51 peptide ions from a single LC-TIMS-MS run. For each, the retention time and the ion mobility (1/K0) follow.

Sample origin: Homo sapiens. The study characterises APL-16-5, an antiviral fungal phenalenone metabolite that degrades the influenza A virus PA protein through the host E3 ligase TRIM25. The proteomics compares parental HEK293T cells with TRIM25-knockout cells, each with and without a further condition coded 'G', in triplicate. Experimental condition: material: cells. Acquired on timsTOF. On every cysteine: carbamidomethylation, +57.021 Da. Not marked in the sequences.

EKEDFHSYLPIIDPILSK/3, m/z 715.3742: 72.9 min, 1/K0 0.897
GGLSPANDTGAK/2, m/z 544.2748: 9.5 min, 1/K0 0.855
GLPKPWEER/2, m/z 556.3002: 28.7 min, 1/K0 0.938
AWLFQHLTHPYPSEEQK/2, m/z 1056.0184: 48.5 min, 1/K0 1.209
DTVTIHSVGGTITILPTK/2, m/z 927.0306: 57.3 min, 1/K0 1.177
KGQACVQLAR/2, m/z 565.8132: 9.3 min, 1/K0 0.900
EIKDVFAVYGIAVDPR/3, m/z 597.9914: 69.7 min, 1/K0 0.867
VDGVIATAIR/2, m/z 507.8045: 53.6 min, 1/K0 0.876
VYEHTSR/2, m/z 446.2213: 4.7 min, 1/K0 0.807
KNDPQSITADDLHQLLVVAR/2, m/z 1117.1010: 62.7 min, 1/K0 1.269
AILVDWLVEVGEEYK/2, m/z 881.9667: 89.5 min, 1/K0 1.107
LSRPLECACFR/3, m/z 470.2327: 26.7 min, 1/K0 0.772
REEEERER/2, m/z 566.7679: 0.3 min, 1/K0 0.868
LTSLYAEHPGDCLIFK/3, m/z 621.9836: 54.5 min, 1/K0 0.890
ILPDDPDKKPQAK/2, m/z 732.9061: 8.9 min, 1/K0 1.027
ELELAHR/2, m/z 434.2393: 12.7 min, 1/K0 0.803
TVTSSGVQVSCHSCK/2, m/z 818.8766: 8.7 min, 1/K0 1.156
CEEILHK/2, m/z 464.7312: 9.1 min, 1/K0 0.798
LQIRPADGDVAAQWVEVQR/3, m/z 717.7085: 54.2 min, 1/K0 0.894
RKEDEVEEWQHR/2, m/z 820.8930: 9.2 min, 1/K0 1.024
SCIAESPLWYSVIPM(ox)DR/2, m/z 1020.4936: 76.6 min, 1/K0 1.183
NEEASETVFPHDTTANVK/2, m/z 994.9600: 26.7 min, 1/K0 1.184
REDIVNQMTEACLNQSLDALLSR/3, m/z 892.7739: 80.5 min, 1/K0 0.982
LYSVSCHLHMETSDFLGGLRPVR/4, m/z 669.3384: 57.6 min, 1/K0 0.952
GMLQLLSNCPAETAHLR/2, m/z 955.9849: 57.2 min, 1/K0 1.211
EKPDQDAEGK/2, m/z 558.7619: 2.5 min, 1/K0 0.870
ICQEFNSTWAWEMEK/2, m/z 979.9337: 63.4 min, 1/K0 1.162
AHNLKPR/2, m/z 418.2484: 2.2 min, 1/K0 0.796
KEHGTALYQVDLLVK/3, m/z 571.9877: 45.3 min, 1/K0 0.825
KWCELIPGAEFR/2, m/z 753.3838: 53.6 min, 1/K0 1.027
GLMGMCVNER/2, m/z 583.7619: 34.4 min, 1/K0 0.916
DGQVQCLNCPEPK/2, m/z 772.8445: 19.1 min, 1/K0 1.014
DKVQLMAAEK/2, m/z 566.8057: 17.2 min, 1/K0 0.888
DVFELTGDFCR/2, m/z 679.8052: 64.2 min, 1/K0 0.948
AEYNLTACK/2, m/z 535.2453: 18.0 min, 1/K0 0.865
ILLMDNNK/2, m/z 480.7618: 30.6 min, 1/K0 0.835
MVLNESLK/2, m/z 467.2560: 29.0 min, 1/K0 0.836
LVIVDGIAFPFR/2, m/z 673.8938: 83.4 min, 1/K0 0.974
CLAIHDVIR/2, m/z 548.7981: 32.1 min, 1/K0 0.895
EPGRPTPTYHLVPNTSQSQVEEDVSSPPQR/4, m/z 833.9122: 36.5 min, 1/K0 0.962
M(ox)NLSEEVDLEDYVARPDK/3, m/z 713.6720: 52.4 min, 1/K0 0.962
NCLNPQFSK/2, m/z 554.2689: 20.1 min, 1/K0 0.890
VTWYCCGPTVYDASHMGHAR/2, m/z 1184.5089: 41.1 min, 1/K0 1.281
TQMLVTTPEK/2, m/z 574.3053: 25.2 min, 1/K0 0.891
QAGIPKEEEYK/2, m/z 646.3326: 11.7 min, 1/K0 0.986
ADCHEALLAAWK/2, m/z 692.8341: 43.2 min, 1/K0 0.994
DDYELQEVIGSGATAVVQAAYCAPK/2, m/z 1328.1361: 85.3 min, 1/K0 1.338
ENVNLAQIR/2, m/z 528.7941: 29.7 min, 1/K0 0.886
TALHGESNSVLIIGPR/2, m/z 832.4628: 40.0 min, 1/K0 1.093
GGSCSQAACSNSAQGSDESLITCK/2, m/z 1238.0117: 22.8 min, 1/K0 1.322
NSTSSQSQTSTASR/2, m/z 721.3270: 5.9 min, 1/K0 0.952